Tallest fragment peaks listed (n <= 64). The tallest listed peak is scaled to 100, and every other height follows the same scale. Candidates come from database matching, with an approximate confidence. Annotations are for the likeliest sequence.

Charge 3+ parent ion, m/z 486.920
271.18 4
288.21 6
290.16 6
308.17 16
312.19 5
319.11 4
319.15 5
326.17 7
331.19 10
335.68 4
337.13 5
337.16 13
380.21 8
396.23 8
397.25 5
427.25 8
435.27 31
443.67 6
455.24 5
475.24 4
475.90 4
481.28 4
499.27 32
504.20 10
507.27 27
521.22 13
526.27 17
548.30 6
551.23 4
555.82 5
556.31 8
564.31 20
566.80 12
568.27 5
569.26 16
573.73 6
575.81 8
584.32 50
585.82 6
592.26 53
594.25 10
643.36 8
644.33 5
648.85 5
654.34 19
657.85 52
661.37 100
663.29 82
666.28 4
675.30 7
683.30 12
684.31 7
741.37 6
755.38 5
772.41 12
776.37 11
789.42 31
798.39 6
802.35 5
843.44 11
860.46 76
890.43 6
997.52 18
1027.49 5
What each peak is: 288.21: y2 | 435.27: y3 | 564.31: y4 | 661.37: y5 | 331.19: y5++ | 789.42: y6 | 860.46: y7 | 997.52: y8 | 499.27: y8++ | 584.32: y10++ | 657.85: y11++ | 798.39: b8 | 271.18: y2-NH3 | 643.36: y5-H2O | 644.33: y5-NH3 | 772.41: y6-NH3 | 843.44: y7-NH3 | 575.81: y10-NH3++ | 648.85: y11-H2O++ | 308.17: int GLH | 337.16: int HAQ | 455.24: int FGLH
Matches: {"GSFGLHAQPEFLR": 0.99}
Elemental formula: C67H99N19O18; Matched intensity: 54%; Bonds covered: 9 of 12; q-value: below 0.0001; Measured neutral mass: 1457.738 Da; Stretches of unproven order: G1-S2, G4-L5, L12-R13

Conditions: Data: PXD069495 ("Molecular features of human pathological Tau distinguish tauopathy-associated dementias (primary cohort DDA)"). Sample source (organism): Homo sapiens. The sample: material: cerebral cortex; clinical group: chronic traumatic encephalopathy; extract: sarkosyl-insoluble fraction. The sample was digested using trypsin. Instrument for these spectra: timsTOF Pro.